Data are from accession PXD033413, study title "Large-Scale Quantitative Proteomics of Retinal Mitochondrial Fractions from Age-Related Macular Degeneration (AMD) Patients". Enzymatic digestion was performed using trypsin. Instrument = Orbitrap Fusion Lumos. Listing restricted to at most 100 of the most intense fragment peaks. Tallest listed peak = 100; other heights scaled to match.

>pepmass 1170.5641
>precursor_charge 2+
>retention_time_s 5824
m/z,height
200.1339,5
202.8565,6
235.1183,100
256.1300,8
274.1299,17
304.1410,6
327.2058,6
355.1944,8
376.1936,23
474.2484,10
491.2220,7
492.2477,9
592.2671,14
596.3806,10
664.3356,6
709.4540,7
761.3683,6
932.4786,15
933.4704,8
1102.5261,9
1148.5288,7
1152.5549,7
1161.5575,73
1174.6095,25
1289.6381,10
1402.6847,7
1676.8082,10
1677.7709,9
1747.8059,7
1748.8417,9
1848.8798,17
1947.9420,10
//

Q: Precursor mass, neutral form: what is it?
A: (m/z − 1.00728) × 2 = 2339.114 Da.

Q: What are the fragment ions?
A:
b2 235.1183
internal-PSA 256.1300
b3-H2O 304.1410
internal-PSAV 355.1944
y3 376.1936
b5-H2O 474.2484
y4 491.2220
b5 492.2477
y5 592.2671
b7 664.3356
y8 932.4786
b11-H2O 1148.5288
precursor-H2O 2+ 1161.5575
y10 1174.6095
y11 1289.6381
y14 1676.8082
y15 1747.8059
b16 1748.8417
y16 1848.8798
y17 1947.9420

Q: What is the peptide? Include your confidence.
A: HPSAVTAC(+57.02)NLDLENLITDSNR
Certainty: 99%
Could also be: none found

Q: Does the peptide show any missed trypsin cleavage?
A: None were missed.